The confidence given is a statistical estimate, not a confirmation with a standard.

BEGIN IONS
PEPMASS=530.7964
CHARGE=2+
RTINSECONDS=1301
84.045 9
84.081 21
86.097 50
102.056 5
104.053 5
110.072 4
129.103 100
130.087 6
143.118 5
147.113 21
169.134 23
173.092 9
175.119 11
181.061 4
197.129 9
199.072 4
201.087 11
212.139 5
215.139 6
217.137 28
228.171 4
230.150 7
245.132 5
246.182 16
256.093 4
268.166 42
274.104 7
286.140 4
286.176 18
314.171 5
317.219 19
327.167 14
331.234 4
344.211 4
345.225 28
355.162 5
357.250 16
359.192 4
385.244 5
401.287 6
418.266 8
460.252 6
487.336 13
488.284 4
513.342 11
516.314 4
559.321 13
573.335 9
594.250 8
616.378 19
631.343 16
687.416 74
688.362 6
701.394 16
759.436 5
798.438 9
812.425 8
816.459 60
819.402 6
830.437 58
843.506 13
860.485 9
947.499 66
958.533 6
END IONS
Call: TKEQIDGIR picked at isotope +1
Match confidence: 0.80
Other candidates: IMESRPLSK, probability 0.10
The fragments do not clearly separate these candidates.
Neutral mass: 1059.578 Da (M+1 peak)
Peak annotations for the first candidate:
ion	m/z
y7+	830.437
imm. L/I	86.097
y3+	345.225
imm. K-NH3	84.081
y6+	701.394
y1+	175.119
y5+	573.335
imm. E-H2O	84.045
y7-H2O+	812.425
b2+	230.150
y8+	958.533
y4+	460.252
imm. E	102.056
b2-H2O+	212.139
internal IDG	286.140
b3+	359.192

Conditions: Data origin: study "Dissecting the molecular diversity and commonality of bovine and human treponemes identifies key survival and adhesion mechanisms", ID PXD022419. Recorded for this sample: organism: Treponema phagedenis; material: cell pellet. Protease: trypsin. The data come from Q Exactive.